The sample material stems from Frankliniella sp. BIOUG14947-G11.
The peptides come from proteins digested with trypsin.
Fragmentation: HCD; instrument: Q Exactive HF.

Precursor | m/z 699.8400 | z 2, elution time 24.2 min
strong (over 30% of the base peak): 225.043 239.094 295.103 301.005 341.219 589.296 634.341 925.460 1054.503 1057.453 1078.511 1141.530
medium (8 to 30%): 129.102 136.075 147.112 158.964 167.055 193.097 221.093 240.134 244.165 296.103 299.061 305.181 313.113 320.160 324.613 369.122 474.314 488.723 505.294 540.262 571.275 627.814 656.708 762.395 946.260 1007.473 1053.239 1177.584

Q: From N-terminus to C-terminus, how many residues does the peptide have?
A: It contains 12 residues.

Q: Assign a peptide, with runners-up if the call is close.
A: {"GSLSEYQEK[Lactyl]SAK": "probable"}

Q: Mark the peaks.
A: 129.102 y1-H2O, 136.075 Imm-Y, 147.112 y1, 240.134 b3-H2O, 305.181 y3, 505.294 y4, 571.275 y9++, 627.814 y10++, 634.341 y5, 762.395 y6, 925.460 y7, 1054.503 y8, 1141.530 y9

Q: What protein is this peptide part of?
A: Myosin heavy chain, muscle isoform X5 (LOC113201709, A0A9C6XQK9, Frankliniella occidentalis), residues 902 to 913.

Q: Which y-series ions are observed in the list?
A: y1, y3, y4, y5, y6, y7, y8, y9 and y10.

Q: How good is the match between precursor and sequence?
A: The calculated m/z comes out at 699.8410, for an error of -1.4 ppm.